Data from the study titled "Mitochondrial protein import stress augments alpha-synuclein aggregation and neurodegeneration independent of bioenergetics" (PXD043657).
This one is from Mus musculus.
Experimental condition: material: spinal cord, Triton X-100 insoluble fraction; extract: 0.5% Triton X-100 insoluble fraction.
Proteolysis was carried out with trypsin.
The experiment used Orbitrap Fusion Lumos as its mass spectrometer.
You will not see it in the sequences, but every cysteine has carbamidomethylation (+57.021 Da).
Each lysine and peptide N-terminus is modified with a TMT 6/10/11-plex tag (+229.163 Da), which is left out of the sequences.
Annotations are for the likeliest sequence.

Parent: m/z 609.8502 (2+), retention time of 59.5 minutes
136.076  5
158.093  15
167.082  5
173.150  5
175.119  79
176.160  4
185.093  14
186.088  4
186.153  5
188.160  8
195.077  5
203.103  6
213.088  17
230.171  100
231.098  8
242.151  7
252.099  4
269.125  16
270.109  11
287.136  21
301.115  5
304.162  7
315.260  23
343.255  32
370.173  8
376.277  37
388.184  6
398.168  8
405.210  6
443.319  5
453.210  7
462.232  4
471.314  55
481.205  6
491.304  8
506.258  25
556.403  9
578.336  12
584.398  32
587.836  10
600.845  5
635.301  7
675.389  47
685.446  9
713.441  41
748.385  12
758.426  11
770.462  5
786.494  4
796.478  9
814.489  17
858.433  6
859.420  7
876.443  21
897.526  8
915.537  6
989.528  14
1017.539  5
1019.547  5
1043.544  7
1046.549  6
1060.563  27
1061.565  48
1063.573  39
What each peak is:
175.119 → y1+
304.162 → y2+
405.210 → y3+
506.258 → y4+
635.301 → y5+
748.385 → y6+
876.443 → y7+
343.255 → b1+
471.314 → b2+
584.398 → b3+
713.441 → b4+
814.489 → b5+
915.537 → b6+
158.093 → y1-NH3+
287.136 → y2-NH3+
388.184 → y3-NH3+
858.433 → y7-H2O+
859.420 → y7-NH3+
796.478 → b5-H2O+
897.526 → b6-H2O+
315.260 → a1+
443.319 → a2+
556.403 → a3+
685.446 → a4+
786.494 → a5+
600.845 → prec-H2O++
185.093 → int TT-H2O
203.103 → int TT
213.088 → int ET-H2O
231.098 → int ET
242.151 → int QL
230.171 → tag ion
Candidate: LQLETTER - 0.99
Modified residues: only the fixed ones | Elemental formula: C49[13C]4H92N13[15N]O18 | Theoretical neutral mass: 1217.6819 Da | Precursor error: +3.3 ppm | Explained intensity: 61% | Bond coverage: 7 of 7 | Measured neutral mass: 1217.686 Da | Residues whose order the peaks leave open: none